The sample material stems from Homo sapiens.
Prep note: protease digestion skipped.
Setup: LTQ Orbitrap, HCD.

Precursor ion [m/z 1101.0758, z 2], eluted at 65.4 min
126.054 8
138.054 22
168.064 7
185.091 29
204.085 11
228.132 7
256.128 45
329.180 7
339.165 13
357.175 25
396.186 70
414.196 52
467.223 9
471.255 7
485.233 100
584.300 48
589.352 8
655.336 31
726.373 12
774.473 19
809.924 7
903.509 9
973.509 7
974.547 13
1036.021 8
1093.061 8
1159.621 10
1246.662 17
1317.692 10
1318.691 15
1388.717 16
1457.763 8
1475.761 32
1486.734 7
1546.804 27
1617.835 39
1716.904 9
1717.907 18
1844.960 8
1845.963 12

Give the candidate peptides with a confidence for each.
1. [+42.0106]-AAATGAVAASAASGQAEGKKITDL 99%

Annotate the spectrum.
y(5) at 589.352 | y(7) at 774.473 | y(8) at 903.509 | y(9) at 974.547 | y(11) at 1159.621 | y(12) at 1246.662 | y(13) at 1317.692 | y(15) at 1475.761 | y(16) at 1546.804 | y(17) at 1617.835 | y(18) at 1716.904 | y(20) at 1844.960 | y(21)(2+) at 973.509 | b(2) at 185.091 | b(3) at 256.128 | b(4) at 357.175 | b(5) at 414.196 | b(6) at 485.233 | b(7) at 584.300 | b(8) at 655.336 | b(9) at 726.373 | y(15)-18 at 1457.763 | b(4)-18 at 339.165 | b(5)-18 at 396.186 | b(6)-18 at 467.223 | a(3) at 228.132 | a(4) at 329.180 | y(13)+i at 1318.691 | y(18)+i at 1717.907 | y(20)+i at 1845.963

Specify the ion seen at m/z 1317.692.
The ion observed at m/z 1317.692 is y(13). It represents the last 13 residues (ASGQAEGKKITDL), charge 1+.

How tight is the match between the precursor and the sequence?
Using the theoretical m/z of 1101.0740, one obtains an error of +1.6 ppm.